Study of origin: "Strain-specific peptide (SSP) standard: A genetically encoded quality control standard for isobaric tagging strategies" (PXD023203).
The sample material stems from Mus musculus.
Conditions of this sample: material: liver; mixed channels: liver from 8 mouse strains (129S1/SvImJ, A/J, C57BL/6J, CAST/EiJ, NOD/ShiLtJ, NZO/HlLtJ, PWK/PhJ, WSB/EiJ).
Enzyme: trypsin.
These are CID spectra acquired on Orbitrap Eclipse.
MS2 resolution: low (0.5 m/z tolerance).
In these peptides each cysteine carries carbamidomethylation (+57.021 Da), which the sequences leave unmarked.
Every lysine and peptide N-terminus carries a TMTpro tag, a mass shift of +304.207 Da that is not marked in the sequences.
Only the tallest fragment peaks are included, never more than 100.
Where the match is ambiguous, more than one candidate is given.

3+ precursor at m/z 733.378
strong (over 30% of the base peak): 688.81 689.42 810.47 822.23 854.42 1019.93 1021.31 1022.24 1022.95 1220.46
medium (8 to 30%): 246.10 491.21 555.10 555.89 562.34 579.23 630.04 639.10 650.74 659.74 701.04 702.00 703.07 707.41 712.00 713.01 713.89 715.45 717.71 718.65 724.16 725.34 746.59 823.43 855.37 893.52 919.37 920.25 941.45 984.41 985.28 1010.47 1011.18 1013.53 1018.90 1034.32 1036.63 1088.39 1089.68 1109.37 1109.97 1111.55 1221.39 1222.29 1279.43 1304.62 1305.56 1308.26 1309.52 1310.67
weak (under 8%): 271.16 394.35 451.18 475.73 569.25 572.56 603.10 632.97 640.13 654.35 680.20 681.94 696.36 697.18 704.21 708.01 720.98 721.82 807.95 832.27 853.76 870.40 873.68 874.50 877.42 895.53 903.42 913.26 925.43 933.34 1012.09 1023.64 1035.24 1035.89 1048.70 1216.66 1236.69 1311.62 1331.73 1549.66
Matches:
* ADTDDAPVPAPAGDQK with a sodium ion in place of a proton (+21.982 Da); the site is not settled - 0.90
Organism: Mus musculus | Neutral mass: 2197.112 Da
Ions assigned:
  451.18 y1 +K
  579.23 y2 +Q
  941.45 y6
  1109.37 y8 +PA
  555.10 y8++
  688.81 y11++ +APV
  746.59 y12++ +D
  854.42 y14++ +TD
  491.21 b2 +AD
  707.41 b4 +TD
  822.23 b5 +D
  893.52 b6 +A
  1089.68 b8 +PV
  810.47 b14++
  874.50 b15++ +Q
  562.34 y2-NH3